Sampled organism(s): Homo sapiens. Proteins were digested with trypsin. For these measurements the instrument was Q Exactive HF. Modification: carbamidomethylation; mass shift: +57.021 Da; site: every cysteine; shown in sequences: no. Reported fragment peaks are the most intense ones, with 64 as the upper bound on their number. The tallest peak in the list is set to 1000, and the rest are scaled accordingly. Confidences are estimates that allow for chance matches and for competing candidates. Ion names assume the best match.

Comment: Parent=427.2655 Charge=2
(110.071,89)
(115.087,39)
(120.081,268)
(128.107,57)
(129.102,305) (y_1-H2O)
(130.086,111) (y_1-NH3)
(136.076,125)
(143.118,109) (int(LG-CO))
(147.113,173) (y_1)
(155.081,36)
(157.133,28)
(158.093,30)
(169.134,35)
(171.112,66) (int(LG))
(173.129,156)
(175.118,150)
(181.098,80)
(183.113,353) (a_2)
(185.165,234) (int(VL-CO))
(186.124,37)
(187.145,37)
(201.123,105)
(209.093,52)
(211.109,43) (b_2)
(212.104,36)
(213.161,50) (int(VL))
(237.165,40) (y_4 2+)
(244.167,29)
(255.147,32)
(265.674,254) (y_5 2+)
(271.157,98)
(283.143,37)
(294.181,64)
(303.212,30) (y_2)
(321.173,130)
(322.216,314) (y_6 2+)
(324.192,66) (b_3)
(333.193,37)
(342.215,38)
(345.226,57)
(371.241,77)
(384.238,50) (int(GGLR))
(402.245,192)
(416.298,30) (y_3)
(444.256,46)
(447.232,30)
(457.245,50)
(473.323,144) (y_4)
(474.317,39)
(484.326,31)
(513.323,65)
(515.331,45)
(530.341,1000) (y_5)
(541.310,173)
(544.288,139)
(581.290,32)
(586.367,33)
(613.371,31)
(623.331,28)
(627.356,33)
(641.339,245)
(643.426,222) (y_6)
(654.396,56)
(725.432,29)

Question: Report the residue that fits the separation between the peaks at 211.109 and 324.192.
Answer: The gap comes to 113.083. The residue that fits is leucine or isoleucine (L/I), residue mass 113.084.

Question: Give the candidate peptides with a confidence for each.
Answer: (pyro)-QVLGGLRK
Match probability: 0.99

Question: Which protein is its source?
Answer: Fibroblast growth factor-binding protein 3 (FGFBP3, Q8TAT2), residues 112 to 119.